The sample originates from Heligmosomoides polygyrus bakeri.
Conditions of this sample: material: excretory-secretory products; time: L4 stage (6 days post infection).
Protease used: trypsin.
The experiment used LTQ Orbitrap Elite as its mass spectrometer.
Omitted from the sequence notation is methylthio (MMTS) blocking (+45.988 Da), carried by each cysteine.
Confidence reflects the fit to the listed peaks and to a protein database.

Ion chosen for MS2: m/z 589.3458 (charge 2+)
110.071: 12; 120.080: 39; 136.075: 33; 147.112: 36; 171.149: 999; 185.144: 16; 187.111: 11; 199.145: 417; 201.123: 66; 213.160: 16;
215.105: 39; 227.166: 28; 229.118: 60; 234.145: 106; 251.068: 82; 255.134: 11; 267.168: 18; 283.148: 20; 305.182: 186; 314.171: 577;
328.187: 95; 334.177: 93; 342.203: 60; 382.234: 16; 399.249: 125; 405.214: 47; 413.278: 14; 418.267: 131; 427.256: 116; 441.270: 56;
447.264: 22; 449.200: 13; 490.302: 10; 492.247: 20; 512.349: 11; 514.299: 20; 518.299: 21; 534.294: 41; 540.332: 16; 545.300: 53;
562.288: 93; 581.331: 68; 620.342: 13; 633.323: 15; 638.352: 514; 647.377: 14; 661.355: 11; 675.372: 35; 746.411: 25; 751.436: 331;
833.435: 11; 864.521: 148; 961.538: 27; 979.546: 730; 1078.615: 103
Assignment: VVDLLGYIASK [confident]
Formula: C55H92N12O16 | Theoretical neutral mass: 1176.6754 Da | Mass error: +1.4 ppm | Matched intensity: 86% | Backbone bonds with an ion: 10 of 10 | Source protein: Glyceraldehyde-3-phosphate dehydrogenase (HPBE_LOCUS4042, A0A3P7XJP6) | Residues: 330-340 | Organism: Heligmosomoides polygyrus | Neutral mass: 1176.677 Da | Order taken from the database: none
Fragment ions:
110.071: 12 (n/a); 120.080: 39 (n/a); 136.075: 33 (Y immonium); 147.112: 36 (y1); 171.149: 999 (a2); 185.144: 16 (n/a); 187.111: 11 (n/a); 199.145: 417 (b2); 201.123: 66 (int(DL-CO)); 213.160: 16 (n/a);
215.105: 39 (n/a); 227.166: 28 (n/a); 229.118: 60 (int(DL)); 234.145: 106 (y2); 251.068: 82 (n/a); 255.134: 11 (n/a); 267.168: 18 (n/a); 283.148: 20 (n/a); 305.182: 186 (y3); 314.171: 577 (b3);
328.187: 95 (int(VDL)); 334.177: 93 (int(LGY)); 342.203: 60 (int(DLL)); 382.234: 16 (n/a); 399.249: 125 (n/a); 405.214: 47 (int(GYIA)); 413.278: 14 (n/a); 418.267: 131 (y4); 427.256: 116 (b4); 441.270: 56 (int(VDLL));
447.264: 22 (int(LLGY)); 449.200: 13 (n/a); 490.302: 10 (n/a); 492.247: 20 (n/a); 512.349: 11 (n/a); 514.299: 20 (n/a); 518.299: 21 (n/a); 534.294: 41 (n/a); 540.332: 16 (n/a); 545.300: 53 (n/a);
562.288: 93 (n/a); 581.331: 68 (y5); 620.342: 13 (y6-H2O); 633.323: 15 (n/a); 638.352: 514 (y6); 647.377: 14 (n/a); 661.355: 11 (n/a); 675.372: 35 (n/a); 746.411: 25 (n/a); 751.436: 331 (y7);
833.435: 11 (n/a); 864.521: 148 (y8); 961.538: 27 (y9-H2O); 979.546: 730 (y9); 1078.615: 103 (y10)